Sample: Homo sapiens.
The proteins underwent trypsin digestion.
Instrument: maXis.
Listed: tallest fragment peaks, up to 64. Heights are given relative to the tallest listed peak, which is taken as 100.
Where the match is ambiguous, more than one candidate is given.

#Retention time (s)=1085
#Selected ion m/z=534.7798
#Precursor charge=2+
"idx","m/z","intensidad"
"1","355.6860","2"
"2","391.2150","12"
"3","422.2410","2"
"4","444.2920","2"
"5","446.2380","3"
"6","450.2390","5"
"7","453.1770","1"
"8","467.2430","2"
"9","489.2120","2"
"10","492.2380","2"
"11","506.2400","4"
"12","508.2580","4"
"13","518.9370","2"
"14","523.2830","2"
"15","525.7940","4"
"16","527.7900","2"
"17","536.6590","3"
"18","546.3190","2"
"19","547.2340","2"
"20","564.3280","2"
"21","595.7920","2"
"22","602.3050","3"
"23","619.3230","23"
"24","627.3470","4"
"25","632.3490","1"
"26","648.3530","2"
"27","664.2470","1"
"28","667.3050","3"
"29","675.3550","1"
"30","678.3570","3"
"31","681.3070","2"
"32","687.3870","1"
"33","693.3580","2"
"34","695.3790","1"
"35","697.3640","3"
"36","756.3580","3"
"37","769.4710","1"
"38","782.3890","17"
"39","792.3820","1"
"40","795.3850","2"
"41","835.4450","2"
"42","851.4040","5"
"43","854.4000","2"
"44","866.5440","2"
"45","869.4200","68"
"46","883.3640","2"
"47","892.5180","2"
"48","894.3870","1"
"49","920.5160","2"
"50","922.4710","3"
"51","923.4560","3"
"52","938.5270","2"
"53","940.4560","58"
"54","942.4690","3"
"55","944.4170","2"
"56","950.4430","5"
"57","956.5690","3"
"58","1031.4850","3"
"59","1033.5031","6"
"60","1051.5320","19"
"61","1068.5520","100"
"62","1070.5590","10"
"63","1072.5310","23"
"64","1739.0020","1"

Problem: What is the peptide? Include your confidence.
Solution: KASYLDCIR (very high)

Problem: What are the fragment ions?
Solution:
y(3)	391.2150
y(4)	506.2400
y(5)	619.3230
y(6)	782.3890
y(7)	869.4200
y(8)	940.4560
b(4)	450.2390
b(6)	678.3570
y(4)-NH3	489.2120
y(5)-NH3	602.3050
y(7)-H2O	851.4040
a(4)	422.2410
prec	1068.5520

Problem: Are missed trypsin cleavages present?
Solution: The peptide has 1, after K1.

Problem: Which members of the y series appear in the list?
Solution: y3, y4, y5, y6, y7 and y8.

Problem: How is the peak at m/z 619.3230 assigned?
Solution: The ion at m/z 619.3230 is y(5), corresponding to the last 5 residues (LDCIR), charge 1+.